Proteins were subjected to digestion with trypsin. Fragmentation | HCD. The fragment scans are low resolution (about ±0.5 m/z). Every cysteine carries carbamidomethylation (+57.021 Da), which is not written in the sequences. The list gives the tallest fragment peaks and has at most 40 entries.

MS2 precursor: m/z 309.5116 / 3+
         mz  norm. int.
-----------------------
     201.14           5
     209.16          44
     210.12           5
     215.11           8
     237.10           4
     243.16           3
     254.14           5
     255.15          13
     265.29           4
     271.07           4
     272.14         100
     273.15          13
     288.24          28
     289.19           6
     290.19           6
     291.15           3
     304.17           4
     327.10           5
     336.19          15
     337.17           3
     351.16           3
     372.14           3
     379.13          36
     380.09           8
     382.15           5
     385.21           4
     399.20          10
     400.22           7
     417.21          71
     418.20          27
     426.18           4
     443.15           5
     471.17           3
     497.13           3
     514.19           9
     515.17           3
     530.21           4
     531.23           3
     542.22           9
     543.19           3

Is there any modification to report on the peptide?
No.

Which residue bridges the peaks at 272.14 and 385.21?
The observed gap, 113.07, agrees with the residue mass of leucine or isoleucine (L/I), 113.08.

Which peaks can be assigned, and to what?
{"y2 +PR": 272.14, "y3 +I": 385.21, "b2 +AH": 209.16, "b4 +VA": 379.13, "b5 +Y": 542.22, "y2-H2O": 254.14, "y2-NH3": 255.15, "b4 13C": 380.09, "b5 13C": 543.19}

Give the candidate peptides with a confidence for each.
AHVAYIPR (95%)

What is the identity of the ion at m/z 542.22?
Assignment for m/z 542.22: b5, i.e. the first 5 residues (AHVAY), charge 1+.